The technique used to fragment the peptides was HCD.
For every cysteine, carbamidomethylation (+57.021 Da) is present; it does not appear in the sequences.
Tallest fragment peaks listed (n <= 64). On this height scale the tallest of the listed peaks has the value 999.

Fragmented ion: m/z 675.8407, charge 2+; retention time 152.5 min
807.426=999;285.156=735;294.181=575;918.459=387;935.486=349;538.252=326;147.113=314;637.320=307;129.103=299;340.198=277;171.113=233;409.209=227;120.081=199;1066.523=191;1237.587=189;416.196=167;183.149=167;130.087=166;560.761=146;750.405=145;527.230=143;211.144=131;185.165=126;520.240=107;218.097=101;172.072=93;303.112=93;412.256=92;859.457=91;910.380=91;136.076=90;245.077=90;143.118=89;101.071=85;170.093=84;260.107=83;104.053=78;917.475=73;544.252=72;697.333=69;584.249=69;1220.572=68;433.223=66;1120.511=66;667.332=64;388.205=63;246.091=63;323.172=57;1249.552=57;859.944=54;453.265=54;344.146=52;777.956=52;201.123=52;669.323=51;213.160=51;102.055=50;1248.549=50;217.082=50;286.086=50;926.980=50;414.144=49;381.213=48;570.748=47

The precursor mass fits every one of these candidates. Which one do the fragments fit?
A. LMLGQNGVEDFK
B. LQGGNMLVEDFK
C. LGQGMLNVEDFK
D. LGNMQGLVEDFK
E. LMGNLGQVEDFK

(D)
The b and y ions that match come to 6 for A, 7 for B, 7 for C, 14 for D and 8 for E.

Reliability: near certain
Fragment annotation: 807.426 -> y(7), 285.156 -> b(3), 294.181 -> y(2), 918.459 -> y(8)-NH3, 935.486 -> y(8), 538.252 -> y(4), 147.113 -> y(1), 637.320 -> y(5), 129.103 -> y(1)-H2O, 171.113 -> b(2), 409.209 -> y(3), 120.081 -> immonium F, 1066.523 -> y(9), 1237.587 -> y(11), 416.196 -> b(4), 130.087 -> y(1)-NH3, 750.405 -> y(6), 527.230 -> b(5)-NH3, 185.165 -> int(LV-CO), 520.240 -> y(4)-H2O, 218.097 -> int(NM-CO), 172.072 -> int(GN), 303.112 -> int(GNM), 245.077 -> int(ED), 143.118 -> a(2), 101.071 -> immonium Q, 260.107 -> int(MQ), 104.053 -> immonium M, 917.475 -> y(8)-H2O, 544.252 -> b(5), 697.333 -> b(7)-NH3, 584.249 -> b(6)-NH3, 1220.572 -> y(11)-NH3, 667.332 -> prec-NH3++, 388.205 -> a(4), 246.091 -> int(NM), 344.146 -> int(VED), 213.160 -> int(LV), 102.055 -> immonium E, 217.082 -> int(ED-CO)